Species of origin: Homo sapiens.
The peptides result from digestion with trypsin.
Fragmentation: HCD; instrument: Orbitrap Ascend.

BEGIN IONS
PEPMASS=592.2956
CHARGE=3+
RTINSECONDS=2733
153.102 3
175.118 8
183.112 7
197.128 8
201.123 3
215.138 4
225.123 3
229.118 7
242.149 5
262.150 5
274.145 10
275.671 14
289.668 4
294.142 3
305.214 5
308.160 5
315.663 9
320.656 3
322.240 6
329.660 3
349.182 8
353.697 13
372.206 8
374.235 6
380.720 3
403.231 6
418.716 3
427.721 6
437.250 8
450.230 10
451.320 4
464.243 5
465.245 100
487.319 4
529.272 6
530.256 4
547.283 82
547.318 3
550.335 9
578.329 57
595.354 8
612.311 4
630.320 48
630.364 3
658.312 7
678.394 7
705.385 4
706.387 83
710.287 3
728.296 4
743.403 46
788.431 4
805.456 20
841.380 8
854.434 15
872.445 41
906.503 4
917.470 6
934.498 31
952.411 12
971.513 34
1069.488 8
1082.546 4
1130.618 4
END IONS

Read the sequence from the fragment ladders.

A neutral mass of 1773.865 Da follows from the precursor at m/z 592.2956 with charge 3+.

y fragments, read from the C-terminus, starting with one water and one proton (19.018):
y1 175.118: +156.100 = R
y2 262.150: +87.032 = S
y3 349.182: +87.032 = S
y4 450.230: +101.048 = T
y5 547.283: +97.053 = P
y6 728.296: +181.013 = T(+79.97)
y7 841.380: +113.084 = L/I
y9 1069.488: +228.108 = a gap that could be D + L/I, or E + V, or M + P
Subtract the last y ion from the whole peptide (MH+): 705.38 = a gap of unknown composition

b series, read from the N-terminus, starting from a proton (1.007):
b1 465.245: +464.238 = C(+57.02) with the terminal +304.21
b2 578.329: +113.084 = L/I
b3 706.387: +128.058 = Q
b4 805.456: +99.069 = V
b5 934.498: +129.042 = E

Matched peptide: [+304.2071]-C[+57.0215]IQVEIT[+79.9663]PTSSR. Calculated mass: 1773.866 Da. These steps cannot tell L from I.

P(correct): 0.99
Assignments: 175.12: y1+, 201.12: internal VE-CO, 229.12: internal VE, 242.15: internal IQ, 262.15: y2+, 274.15: y5++, 305.21: intact tag, 315.66: y6-H3PO4++, 349.18: y3+, 372.21: y7-H3PO4++, 437.25: a1+, 450.23: y4+, 465.25: b1+, 529.27: y5-H2O+, 530.26: y5-NH3+, 547.28: y5+, 550.34: a2+, 578.33: b2+, 630.32: y6-H3PO4+, 678.39: a3+, 706.39: b3+, 710.29: y6-H2O+, 728.30: y6+, 743.40: y7-H3PO4+, 788.43: b4-NH3+, 805.46: b4+, 841.38: y7+, 872.45: y8-H3PO4+, 906.50: a5+, 917.47: b5-NH3+, 934.50: b5+, 952.41: y8-H2O+, 971.51: y9-H3PO4+, 1069.49: y9+, 1130.62: b7-H3PO4+